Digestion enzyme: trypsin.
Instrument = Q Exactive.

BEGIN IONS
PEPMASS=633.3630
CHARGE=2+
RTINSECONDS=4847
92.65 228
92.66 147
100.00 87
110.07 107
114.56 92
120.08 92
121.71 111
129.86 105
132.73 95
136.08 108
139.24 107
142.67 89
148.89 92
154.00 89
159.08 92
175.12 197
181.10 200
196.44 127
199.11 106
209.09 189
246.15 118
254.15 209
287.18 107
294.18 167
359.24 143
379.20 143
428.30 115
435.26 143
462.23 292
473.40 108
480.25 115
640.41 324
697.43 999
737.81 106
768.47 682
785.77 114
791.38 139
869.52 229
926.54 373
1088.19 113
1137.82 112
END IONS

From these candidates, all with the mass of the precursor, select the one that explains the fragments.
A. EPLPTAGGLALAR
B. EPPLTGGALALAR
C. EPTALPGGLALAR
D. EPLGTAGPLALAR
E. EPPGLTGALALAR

D: EPLGTAGPLALAR. Matched b and y ions per candidate: 4 for A, 3 for B, 3 for C, 9 for D and 3 for E.

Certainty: secure
Annotation: {"175.12": "y1", "246.15": "y2", "359.24": "y3", "640.41": "y6", "697.43": "y7", "768.47": "y8", "869.52": "y9", "435.26": "y9(2+)", "926.54": "y10", "209.09": "b2-18", "379.20": "b4-18", "480.25": "b5-18", "199.11": "a2", "159.08": "int. GT"}